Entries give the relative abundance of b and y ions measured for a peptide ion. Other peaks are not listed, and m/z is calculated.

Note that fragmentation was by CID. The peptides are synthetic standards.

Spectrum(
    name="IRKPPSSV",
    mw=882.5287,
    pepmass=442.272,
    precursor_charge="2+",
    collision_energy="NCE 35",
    ions={205.118: (151, "y(2)"), 270.192: (283, "b(2)"), 292.150: (113, "y(3)"), 296.700: (94, "b(5)(2+)"), 340.216: (698, "b(6)(2+)"), 383.732: (1000, "b(7)(2+)"), 385.730: (151, "y(7)(2+)"), 389.203: (226, "y(4)"), 398.287: (812, "b(3)"), 486.256: (604, "y(5)"), 495.340: (113, "b(4)"), 592.393: (132, "b(5)"), 614.351: (358, "y(6)"), 679.425: (94, "b(6)"), 766.457: (76, "b(7)"), 770.452: (38, "y(7)")}
)

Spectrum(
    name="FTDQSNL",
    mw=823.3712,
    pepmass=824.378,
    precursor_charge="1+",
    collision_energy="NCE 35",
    ions={246.145: (10, "y(2)"), 249.123: (70, "b(2)"), 333.177: (50, "y(3)"), 364.150: (70, "b(3)"), 461.235: (150, "y(4)"), 492.209: (650, "b(4)"), 576.262: (290, "y(5)"), 579.241: (770, "b(5)"), 677.310: (120, "y(6)"), 693.284: (1000, "b(6)")}
)

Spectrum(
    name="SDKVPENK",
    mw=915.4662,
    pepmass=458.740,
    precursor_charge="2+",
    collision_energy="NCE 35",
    ions={147.113: (42, "y(1)"), 203.066: (42, "b(2)"), 244.129: (99, "y(4)(2+)"), 261.156: (394, "y(2)"), 328.666: (28, "b(6)(2+)"), 331.161: (169, "b(3)"), 357.711: (535, "y(6)(2+)"), 385.688: (42, "b(7)(2+)"), 390.198: (42, "y(3)"), 415.224: (169, "y(7)(2+)"), 430.230: (831, "b(4)"), 487.251: (1000, "y(4)"), 527.282: (28, "b(5)"), 586.320: (437, "y(5)"), 656.325: (380, "b(6)"), 714.414: (113, "y(6)"), 770.368: (56, "b(7)")}
)

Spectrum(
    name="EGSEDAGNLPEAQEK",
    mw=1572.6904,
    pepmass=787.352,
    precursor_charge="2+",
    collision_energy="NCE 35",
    ions={276.155: (20, "y(2)"), 404.214: (30, "y(3)"), 464.740: (10, "y(8)(2+)"), 475.251: (70, "y(4)"), 518.173: (30, "b(5)"), 589.210: (30, "b(6)"), 604.294: (30, "y(5)"), 646.231: (20, "b(7)"), 650.804: (30, "y(12)(2+)"), 694.320: (50, "y(13)(2+)"), 701.346: (1000, "y(6)"), 722.831: (20, "y(14)(2+)"), 760.274: (120, "b(8)"), 814.430: (210, "y(7)"), 873.358: (170, "b(9)"), 928.473: (60, "y(8)"), 985.495: (260, "y(9)"), 1056.532: (150, "y(10)"), 1099.454: (10, "b(11)"), 1170.491: (20, "b(12)"), 1171.559: (60, "y(11)"), 1298.550: (10, "b(13)"), 1300.602: (20, "y(12)"), 1387.634: (10, "y(13)"), 1427.592: (30, "b(14)")}
)

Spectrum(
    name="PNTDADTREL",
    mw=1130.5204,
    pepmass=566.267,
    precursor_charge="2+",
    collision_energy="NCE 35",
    ions={212.103: (220, "b(2)"), 313.151: (110, "b(3)"), 410.196: (60, "y(7)(2+)"), 417.246: (60, "y(3)"), 428.178: (270, "b(4)"), 436.199: (60, "b(8)(2+)"), 499.215: (90, "b(5)"), 500.720: (320, "b(9)(2+)"), 518.293: (1000, "y(4)"), 614.242: (550, "b(6)"), 633.320: (300, "y(5)"), 704.357: (480, "y(6)"), 715.289: (20, "b(7)"), 819.384: (360, "y(7)"), 871.390: (60, "b(8)"), 920.432: (770, "y(8)"), 1000.433: (20, "b(9)"), 1034.475: (180, "y(9)")}
)